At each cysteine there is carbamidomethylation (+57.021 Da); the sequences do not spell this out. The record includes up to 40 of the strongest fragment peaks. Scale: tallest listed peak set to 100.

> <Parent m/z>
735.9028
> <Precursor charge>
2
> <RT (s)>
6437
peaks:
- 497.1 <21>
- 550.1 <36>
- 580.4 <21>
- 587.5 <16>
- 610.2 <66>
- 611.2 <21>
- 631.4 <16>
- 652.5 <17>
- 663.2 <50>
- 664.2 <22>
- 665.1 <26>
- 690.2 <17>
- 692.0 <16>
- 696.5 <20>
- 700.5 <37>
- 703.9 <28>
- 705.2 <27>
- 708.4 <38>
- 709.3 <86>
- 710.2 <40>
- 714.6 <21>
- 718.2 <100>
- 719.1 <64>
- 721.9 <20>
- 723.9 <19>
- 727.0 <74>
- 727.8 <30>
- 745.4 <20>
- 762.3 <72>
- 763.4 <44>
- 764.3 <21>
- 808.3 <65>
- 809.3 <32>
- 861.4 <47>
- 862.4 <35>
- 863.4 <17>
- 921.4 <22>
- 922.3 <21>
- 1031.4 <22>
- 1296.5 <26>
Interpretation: [Gln->pyro-Glu]-QSLQGLVVLM[Oxidation]DIR
Estimated confidence: 0.99
Mods: cyclisation to pyroglutamate on the N-terminus and oxidation on M10
Formula: C64H111N17O20S
Precursor mass error: -0.1 ppm
Explained intensity: 57%
Bonds covered: 8 of 12
Source protein: Probable GTP-binding protein EngB (engB, Q8X8H0)
Location: 107-119
Stretches of unproven order: Q1-L3, M10-I12
Peak labels:
  497.1 b5
  550.1 y4
  580.4 y10(2+)
  610.2 b6
  611.2 b6 iso1
  663.2 y5
  664.2 y5 iso1
  709.3 b7
  710.2 b7 iso1
  727.0 parent-H2O(2+)
  727.8 parent-NH3(2+)
  762.3 y6
  763.4 y6 iso1
  808.3 b8
  809.3 b8 iso1
  861.4 y7
  921.4 b9
  1031.4 y9
  1296.5 b12

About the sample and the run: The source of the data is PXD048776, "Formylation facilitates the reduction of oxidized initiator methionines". Sample organism: Escherichia coli. Peptides were produced with trypsin as the protease. The fragments were produced by CID. Fragment m/z values are accurate only to about 0.5.